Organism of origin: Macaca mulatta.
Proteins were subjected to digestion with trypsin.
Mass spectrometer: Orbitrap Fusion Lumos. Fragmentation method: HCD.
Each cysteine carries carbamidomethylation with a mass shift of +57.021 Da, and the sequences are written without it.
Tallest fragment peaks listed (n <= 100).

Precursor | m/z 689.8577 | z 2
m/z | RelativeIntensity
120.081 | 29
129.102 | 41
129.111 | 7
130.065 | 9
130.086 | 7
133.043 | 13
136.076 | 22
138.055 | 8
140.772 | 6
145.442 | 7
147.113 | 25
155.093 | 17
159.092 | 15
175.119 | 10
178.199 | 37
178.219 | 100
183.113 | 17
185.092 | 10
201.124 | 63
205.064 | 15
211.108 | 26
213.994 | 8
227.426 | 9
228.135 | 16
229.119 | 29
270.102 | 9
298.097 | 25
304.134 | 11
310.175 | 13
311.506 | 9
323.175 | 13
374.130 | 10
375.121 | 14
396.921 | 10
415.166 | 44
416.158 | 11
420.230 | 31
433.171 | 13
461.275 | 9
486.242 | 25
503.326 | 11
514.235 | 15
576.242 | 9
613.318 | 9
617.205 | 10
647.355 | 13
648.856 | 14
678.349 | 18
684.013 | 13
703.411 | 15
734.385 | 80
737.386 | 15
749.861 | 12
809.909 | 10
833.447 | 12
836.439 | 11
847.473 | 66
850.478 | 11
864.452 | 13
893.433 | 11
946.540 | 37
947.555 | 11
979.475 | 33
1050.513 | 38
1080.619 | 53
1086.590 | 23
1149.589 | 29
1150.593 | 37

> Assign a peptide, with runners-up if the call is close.
EVGM(ox)VLSQVCLK
Assignment confidence: 0.99

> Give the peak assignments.
147.113  y1
420.230  y3
647.355  y5
734.385  y6
847.473  y7
946.540  y8
1150.593  y10
229.119  b2
129.102  y1-H2O
130.086  y1-NH3
211.108  b2-H2O
415.166  b4-H2O
514.235  b5-H2O
201.124  a2
304.134  int(VGM(ox))
133.043  Imm-C(cam)

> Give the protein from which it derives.
Apolipoprotein B-100 (APOB, F7CEU1), residues 4215 to 4226.

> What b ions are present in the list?
b2.

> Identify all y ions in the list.
y1, y3, y5, y6, y7, y8 and y10.